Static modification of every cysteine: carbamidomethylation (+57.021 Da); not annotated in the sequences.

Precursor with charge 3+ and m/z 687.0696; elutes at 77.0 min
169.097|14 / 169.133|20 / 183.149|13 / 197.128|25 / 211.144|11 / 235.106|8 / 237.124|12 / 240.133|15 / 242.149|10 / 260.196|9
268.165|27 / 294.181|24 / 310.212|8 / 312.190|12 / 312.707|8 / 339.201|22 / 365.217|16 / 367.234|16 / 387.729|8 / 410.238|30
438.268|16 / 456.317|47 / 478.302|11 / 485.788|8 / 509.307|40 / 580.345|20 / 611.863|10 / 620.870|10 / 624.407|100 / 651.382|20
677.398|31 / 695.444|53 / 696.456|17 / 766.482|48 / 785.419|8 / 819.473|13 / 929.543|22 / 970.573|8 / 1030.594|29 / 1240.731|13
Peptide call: AAPVAVAAPAPLTYAAPAPVIK, 99%
Bonds covered: 14 of 21 | Measured neutral mass: 2058.187 Da | Order not fixed by the main ion series: A1-P3, P9-A10, P11-L12, P17-A18, P19-V20, I21-K22
Assignments: 169.097 is internal AP; 169.133 is internal PV-CO; 183.149 is internal PL-CO; 197.128 is internal PV; 211.144 is internal PL; 235.106 is internal YA; 240.133 is b3; 242.149 is internal AVA; 260.196 is y2; 268.165 is internal APV; 294.181 is internal PLT-H2O; 310.212 is internal PVI; 312.190 is internal PLT; 312.707 is y6^2; 339.201 is b4; 365.217 is internal PAPV; 367.234 is internal PVAV; 410.238 is b5; 438.268 is internal PVAVA; 456.317 is y4; 478.302 is internal PAPVI; 509.307 is b6; 580.345 is b7; 611.863 is y12-H2O^2; 620.870 is y12^2; 624.407 is y6; 651.382 is b8; 695.444 is y7; 766.482 is y8; 819.473 is b10; 929.543 is y9; 1030.594 is y10; 1240.731 is y12

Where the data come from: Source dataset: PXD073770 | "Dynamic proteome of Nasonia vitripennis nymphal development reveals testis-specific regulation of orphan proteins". Material from Nasonia vitripennis was analysed. Digestion enzyme: trypsin. The experiment used Q Exactive HF as its mass spectrometer.